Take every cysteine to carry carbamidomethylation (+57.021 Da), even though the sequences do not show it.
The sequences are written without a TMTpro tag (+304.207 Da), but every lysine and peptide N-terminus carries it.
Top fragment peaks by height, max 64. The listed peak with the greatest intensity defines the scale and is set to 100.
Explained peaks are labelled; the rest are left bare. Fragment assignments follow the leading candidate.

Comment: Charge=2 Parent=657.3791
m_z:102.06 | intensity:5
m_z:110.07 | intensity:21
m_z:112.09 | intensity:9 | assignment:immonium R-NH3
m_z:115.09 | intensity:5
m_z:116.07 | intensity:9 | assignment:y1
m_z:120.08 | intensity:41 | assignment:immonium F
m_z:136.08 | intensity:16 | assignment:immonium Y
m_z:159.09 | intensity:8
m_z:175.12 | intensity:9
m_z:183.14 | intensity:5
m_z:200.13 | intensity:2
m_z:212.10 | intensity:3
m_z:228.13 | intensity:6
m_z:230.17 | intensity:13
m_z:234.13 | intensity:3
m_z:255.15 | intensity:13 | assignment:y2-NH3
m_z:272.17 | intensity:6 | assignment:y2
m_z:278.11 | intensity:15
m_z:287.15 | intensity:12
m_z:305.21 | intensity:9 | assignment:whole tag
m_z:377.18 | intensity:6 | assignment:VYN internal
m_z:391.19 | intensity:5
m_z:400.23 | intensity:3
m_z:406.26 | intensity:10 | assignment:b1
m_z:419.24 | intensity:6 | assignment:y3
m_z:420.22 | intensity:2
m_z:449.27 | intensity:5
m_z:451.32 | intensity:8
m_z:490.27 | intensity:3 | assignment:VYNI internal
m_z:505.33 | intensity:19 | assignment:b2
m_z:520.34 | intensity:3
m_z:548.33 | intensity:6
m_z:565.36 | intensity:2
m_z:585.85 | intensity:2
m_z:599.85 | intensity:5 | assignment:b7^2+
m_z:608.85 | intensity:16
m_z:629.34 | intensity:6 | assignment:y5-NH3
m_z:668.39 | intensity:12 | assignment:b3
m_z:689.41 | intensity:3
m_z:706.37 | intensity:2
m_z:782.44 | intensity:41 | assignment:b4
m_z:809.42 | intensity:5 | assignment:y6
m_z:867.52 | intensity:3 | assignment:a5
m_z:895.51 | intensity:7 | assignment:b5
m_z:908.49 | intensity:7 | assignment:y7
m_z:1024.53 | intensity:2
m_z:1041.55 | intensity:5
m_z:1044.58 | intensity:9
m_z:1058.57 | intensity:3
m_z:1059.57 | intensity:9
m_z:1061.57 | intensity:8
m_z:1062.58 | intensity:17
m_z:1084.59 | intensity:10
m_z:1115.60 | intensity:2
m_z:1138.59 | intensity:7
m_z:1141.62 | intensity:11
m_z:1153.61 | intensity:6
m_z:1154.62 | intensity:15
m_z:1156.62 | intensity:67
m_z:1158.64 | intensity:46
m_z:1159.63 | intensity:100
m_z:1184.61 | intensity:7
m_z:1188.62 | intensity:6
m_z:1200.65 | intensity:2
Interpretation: TVYNIFRP
Assignment confidence: 99%
Modified residues: only the fixed ones
Calculated monoisotopic mass: 1312.7464 Da
Intensity explained: 32%
Backbone bonds with an ion: 7 of 7
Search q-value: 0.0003
Protein match: Glutathione S-transferase A4 (GSTA4, O15217)
Residues: 215-222
Organism: Homo sapiens
Observed mass: 1312.744 Da
Order taken from the database: none

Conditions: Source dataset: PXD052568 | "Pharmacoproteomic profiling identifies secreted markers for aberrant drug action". Source organism: Homo sapiens. The sample: strain: HepaRG. Proteins were cut into peptides with trypsin.